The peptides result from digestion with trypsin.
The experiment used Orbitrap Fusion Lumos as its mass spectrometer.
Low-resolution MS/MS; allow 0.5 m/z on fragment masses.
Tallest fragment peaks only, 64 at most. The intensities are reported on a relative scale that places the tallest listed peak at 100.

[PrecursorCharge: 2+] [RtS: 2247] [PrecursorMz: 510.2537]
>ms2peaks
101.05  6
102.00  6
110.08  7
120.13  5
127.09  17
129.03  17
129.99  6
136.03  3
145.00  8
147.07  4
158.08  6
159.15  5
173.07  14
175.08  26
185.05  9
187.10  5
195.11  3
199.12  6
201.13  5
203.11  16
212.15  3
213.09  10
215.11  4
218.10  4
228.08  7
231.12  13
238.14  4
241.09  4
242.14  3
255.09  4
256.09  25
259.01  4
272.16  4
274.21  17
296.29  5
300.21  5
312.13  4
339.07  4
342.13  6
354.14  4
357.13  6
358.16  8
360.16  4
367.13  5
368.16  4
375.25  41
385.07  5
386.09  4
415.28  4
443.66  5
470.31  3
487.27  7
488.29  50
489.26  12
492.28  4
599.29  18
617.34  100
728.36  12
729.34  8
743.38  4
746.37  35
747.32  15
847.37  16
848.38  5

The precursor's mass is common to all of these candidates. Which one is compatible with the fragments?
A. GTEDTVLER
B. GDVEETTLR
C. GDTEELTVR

The answer is C. Counting the matched b and y ions gives 5 for A, 4 for B and 8 for C.

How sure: almost certain, 99%
Marked peaks: 145.00 [a2]; 158.08 [y1-NH3]; 173.07 [b2]; 175.08 [y1]; 256.09 [b3-H2O]; 274.21 [y2]; 358.16 [y3-NH3]; 375.25 [y3]; 385.07 [b4-H2O]; 470.31 [y4-H2O]; 488.29 [y4]; 489.26 [y4 iso1]; 599.29 [y5-H2O]; 617.34 [y5]; 728.36 [y6-H2O or b7-H2O]; 746.37 [y6]; 747.32 [y6 iso1]; 847.37 [y7]; 848.38 [y7 iso1]